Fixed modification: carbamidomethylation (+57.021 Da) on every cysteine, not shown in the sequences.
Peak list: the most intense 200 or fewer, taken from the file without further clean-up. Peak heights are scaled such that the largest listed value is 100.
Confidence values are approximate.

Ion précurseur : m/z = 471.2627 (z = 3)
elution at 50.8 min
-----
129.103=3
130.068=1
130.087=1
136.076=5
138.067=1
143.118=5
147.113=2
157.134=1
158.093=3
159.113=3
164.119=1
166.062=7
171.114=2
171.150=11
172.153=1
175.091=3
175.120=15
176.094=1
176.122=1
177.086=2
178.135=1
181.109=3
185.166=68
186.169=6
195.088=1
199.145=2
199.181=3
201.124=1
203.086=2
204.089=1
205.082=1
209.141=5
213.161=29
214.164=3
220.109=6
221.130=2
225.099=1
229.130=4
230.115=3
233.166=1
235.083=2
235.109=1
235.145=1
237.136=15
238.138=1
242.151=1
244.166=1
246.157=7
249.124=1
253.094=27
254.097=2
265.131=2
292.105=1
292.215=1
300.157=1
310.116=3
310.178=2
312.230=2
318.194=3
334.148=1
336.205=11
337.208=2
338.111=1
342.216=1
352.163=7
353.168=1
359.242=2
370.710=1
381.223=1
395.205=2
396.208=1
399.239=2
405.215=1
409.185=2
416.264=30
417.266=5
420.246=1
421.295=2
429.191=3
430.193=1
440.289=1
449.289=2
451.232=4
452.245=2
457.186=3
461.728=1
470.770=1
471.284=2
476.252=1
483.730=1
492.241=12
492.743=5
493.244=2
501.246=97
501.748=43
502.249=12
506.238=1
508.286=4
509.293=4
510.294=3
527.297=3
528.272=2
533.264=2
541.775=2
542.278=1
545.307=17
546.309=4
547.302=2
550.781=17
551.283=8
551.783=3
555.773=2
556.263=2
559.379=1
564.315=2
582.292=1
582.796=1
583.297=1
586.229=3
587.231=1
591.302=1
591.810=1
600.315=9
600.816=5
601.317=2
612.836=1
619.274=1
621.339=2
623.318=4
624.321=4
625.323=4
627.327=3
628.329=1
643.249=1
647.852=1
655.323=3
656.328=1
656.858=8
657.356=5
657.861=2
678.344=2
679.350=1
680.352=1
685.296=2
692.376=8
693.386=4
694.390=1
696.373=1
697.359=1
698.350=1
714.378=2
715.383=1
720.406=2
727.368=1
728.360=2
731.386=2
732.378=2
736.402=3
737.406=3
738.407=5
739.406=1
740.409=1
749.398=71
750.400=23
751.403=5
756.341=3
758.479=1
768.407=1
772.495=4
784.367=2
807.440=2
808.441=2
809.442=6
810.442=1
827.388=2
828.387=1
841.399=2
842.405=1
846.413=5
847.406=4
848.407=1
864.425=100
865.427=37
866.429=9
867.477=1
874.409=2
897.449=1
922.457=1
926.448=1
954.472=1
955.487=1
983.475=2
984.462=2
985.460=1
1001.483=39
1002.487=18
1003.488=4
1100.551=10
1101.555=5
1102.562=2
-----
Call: VLVVHDGFEGLAR
Est. probability: 0.99
Alternatives: none close
Modified residues: none
Molecular formula: C64H102N18O18
Matched intensity: 81%
Backbone bonds with an ion: 12 of 12
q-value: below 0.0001
Protein: ATP-dependent 6-phosphofructokinase (PFKM, A0A6J2CYR1)
Protein's organism: Zalophus californianus
Order not fixed by the main ion series: none
Labelled peaks: 864.425 -> y8 | 501.246 -> y9^2 | 749.398 -> y7 | 185.166 -> a2 | 501.748 -> y9^2 iso1 | 1001.483 -> y9 | 865.427 -> y8 iso1 | 416.264 -> y4 | 213.161 -> b2 | 253.094 -> int HD | 750.400 -> y7 iso1 | 1002.487 -> y9 iso1 | 550.781 -> y10^2 | 545.307 -> y5 | 175.120 -> y1 | 237.136 -> int VH | 502.249 -> y9^2 iso2 | 492.241 -> y9-H2O^2 | 336.205 -> int VVH | 171.150 -> int VV-CO | 1100.551 -> y10 | 600.315 -> y11^2 | 866.429 -> y8 iso2 | 692.376 -> y6 | 656.858 -> y12^2 | 551.283 -> y10^2 iso1 | 352.163 -> int VHD | 246.157 -> y2 | 186.169 -> a2 iso1 | 143.118 -> int GL-CO | 600.816 -> y11^2 iso1 | 846.413 -> y8-H2O | 492.743 -> y9-H2O^2 iso1 | 209.141 -> int VH-CO | 417.266 -> y4 iso1 | 751.403 -> y7 iso2 | 1101.555 -> y10 iso1 | 657.356 -> y12^2 iso1 | 693.386 -> y6 iso1 | 1003.488 -> y9 iso2 | 229.130 -> y2-NH3 | 451.232 -> int VVHD | 546.309 -> y5 iso1 | 214.164 -> b2 iso1 | 551.783 -> y10^2 iso2 | 310.116 -> int HDG | 158.093 -> y1-NH3 | 527.297 -> y5-H2O | 457.186 -> int HDGF | 254.097 -> int HD iso1 | 359.242 -> y3 | 399.239 -> y4-NH3 | 199.145 -> int VV | 449.289 -> int LVVH | 984.462 -> y9-NH3 | 601.317 -> y11^2 iso2 | 731.386 -> y7-H2O | 337.208 -> int VVH iso1 | 312.230 -> b3 | 171.114 -> int GL | 657.861 -> y12^2 iso2 | 541.775 -> y10-H2O^2 | 409.185 -> int VHDG | 493.244 -> y9-H2O^2 iso2 | 720.406 -> b7 | 983.475 -> y9-H2O | 1102.562 -> y10 iso2 | 732.378 -> y7-NH3 | 238.138 -> int VH iso1 | 242.151 -> int GLA | 353.168 -> int VHD iso1 | 176.122 -> y1 iso1 | 542.278 -> y10-H2O^2 iso1 | 694.390 -> y6 iso2 | 172.153 -> int VV-CO iso1 | 985.460 -> y9-NH3 iso1 | 342.216 -> y3-NH3 | 225.099 -> int HD-CO | 300.157 -> int EGL | 867.477 -> b8 | 647.852 -> y12-H2O^2
Looks chimeric with: MAIDLGYR (2+, m/z 469.74): 203.086 -> b2 | 395.205 -> y3 | 623.318 -> y5 | 736.402 -> y6 | 807.440 -> y7

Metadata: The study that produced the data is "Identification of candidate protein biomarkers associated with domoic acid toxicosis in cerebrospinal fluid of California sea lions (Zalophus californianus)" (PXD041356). The specimen is from Zalophus californianus. Post-mortem CSF (100 µg protein) lysed in SDS/TEAB, reduced with DTT, alkylated with chloroacetamide, S-Trap trypsin digestion, C18 cleanup; nano-LC C18 65 min gradient on Orbitrap Fusion Lumos, positive mode, DDA with HCD. Sample details: material: cerebrospinal fluid; setting: stranded animals in rehabilitation, collected post-mortem. Digestion protease: trypsin. These spectra were measured on Orbitrap Fusion Lumos.